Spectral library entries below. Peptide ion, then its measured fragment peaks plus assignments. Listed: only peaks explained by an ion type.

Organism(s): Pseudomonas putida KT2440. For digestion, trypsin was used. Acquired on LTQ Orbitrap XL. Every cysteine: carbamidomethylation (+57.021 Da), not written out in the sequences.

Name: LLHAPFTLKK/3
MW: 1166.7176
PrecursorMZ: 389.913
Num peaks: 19
84.081 17 imm K-NH3
86.097 100 imm L/I
110.071 24 imm H
120.081 19 imm F
129.102 41 y1-H2O
130.086 8 y1-NH3
147.113 15 y1
181.108 4 internal HA-CO
199.181 15 a2
209.103 19 internal HA
251.151 2 internal LH
275.208 4 y2
314.526 3 y8³⁺
322.186 2 internal LHA
388.290 2 y3
435.276 2 b4
471.281 9 y8²⁺
489.337 7 y4
733.463 7 y6
Confidence: firm